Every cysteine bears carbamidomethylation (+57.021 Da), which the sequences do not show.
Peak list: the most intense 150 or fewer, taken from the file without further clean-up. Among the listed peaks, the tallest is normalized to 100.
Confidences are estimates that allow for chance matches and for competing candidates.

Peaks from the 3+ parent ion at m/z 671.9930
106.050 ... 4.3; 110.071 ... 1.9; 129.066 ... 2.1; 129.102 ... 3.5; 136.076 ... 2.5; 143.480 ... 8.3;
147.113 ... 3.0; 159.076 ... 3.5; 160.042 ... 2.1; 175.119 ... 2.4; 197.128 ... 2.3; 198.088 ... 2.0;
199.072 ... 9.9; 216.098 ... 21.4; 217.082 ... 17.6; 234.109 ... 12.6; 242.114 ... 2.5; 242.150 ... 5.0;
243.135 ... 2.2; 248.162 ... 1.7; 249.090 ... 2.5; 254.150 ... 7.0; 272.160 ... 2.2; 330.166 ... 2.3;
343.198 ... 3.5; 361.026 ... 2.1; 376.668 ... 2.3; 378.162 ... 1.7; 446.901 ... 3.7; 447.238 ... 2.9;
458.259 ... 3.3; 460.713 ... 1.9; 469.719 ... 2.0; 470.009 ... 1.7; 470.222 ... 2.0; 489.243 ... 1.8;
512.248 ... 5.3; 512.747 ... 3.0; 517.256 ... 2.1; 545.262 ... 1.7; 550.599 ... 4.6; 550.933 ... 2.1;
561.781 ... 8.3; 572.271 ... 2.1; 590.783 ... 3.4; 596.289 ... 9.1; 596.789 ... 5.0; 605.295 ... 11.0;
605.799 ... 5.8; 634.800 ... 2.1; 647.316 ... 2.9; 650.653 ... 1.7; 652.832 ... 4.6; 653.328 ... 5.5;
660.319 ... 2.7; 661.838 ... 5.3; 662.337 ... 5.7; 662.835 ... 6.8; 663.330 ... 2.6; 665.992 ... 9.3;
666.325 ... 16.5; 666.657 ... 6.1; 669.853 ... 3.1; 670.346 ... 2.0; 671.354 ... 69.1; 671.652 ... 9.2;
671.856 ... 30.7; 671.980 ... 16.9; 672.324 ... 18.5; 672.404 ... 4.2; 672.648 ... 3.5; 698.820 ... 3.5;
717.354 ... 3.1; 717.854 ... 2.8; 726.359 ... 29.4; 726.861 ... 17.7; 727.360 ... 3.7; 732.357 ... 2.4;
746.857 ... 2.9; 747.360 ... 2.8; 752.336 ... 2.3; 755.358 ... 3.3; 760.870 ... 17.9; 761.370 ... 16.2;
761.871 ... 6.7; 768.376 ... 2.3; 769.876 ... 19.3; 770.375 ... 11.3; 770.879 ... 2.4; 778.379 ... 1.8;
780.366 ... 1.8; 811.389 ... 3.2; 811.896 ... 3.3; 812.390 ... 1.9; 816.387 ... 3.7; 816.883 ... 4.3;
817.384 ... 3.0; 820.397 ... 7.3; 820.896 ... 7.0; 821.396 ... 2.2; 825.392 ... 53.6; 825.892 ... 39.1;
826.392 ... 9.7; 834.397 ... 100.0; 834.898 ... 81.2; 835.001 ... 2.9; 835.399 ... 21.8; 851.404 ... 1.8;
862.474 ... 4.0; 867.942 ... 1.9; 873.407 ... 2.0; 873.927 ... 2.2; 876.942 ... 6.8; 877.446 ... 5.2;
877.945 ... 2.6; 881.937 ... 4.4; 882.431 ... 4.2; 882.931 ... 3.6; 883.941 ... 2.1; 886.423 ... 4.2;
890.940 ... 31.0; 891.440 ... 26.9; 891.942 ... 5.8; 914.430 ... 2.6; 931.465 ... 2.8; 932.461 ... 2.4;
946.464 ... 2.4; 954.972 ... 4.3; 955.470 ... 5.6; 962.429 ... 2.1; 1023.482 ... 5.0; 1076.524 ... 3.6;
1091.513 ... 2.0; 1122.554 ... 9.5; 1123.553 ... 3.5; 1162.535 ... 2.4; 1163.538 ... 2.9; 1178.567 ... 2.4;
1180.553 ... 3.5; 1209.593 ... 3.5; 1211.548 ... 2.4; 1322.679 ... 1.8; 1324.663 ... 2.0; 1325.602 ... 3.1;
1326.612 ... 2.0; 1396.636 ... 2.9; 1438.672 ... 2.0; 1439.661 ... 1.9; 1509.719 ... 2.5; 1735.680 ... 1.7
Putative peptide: GTIANDKGEHVSIESEIQS
Est. probability: 0.99
Calculated monoisotopic mass: 2012.9651 Da | Backbone bonds with an ion: 14 of 18 | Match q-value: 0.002 | From protein: Mitotic chromosome and X-chromosome-associated protein mix-1 (mix-1, Q09591) | Position in protein: 385-403 | Organism: Caenorhabditis elegans | Cleavage: one end was not made by the enzyme | Order taken from the database: G1-T2, N5-D6, K7-E9
Annotation:
y1+: 106.050
immonium H: 110.071
b2+: 159.076
y2-H2O+: 216.098
y2-NH3+: 217.082
y2+: 234.109
IQ internal: 242.150
IE internal: 243.135
b3-H2O+: 254.150
b3+: 272.160
y3-NH3+: 330.166
b4+: 343.198
b10++: 512.248
b10++ 13C: 512.747
y5-H2O+: 545.262
b11++: 561.781
b6+: 572.271
b12-H2O++: 596.289
b12-H2O++ 13C: 596.789
b12++: 605.295
b12++ 13C: 605.799
b13-H2O++: 652.832
b13-NH3++: 653.328
b13++: 661.838
b13++ 13C: 662.337
b13++ 13C2: 662.835
b13++ 13C3: 663.330
p-H2O+++: 665.992
p-NH3+++: 666.325
p-NH3+++ 13C: 666.657
b14-H2O++: 717.354
b14-H2O++ 13C: 717.854
b14++: 726.359
b14++ 13C: 726.861
b14++ 13C2: 727.360
b15-H2O++: 760.870
b15-H2O++ 13C: 761.370
b15-H2O++ 13C2: 761.871
b15++: 769.876
b15++ 13C: 770.375
b15++ 13C2: 770.879
b16-H2O++: 825.392
b16-H2O++ 13C: 825.892
b16-H2O++ 13C2: 826.392
b16++: 834.397
b16++ 13C: 834.898
b16++ 13C2: 835.399
b17-H2O++: 881.937
b17-H2O++ 13C: 882.431
b17-H2O++ 13C2: 882.931
b9+: 886.423
b17++: 890.940
b17++ 13C: 891.440
b17++ 13C2: 891.942
b18-NH3++: 946.464
b18++: 954.972
b18++ 13C: 955.470
b10+: 1023.482
b11+: 1122.554
b11+ 13C: 1123.553
b12+: 1209.593
b13+: 1322.679

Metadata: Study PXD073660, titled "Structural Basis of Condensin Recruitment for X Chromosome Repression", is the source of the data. Taxon: Caenorhabditis elegans. Recorded for this sample: treatment: BS3 cross-linking; dose: 0.5 mM BS3; extract: in-gel trypsin digest of cross-linked bands. The digesting enzyme was trypsin. Mass spectrometer used: Orbitrap Ascend.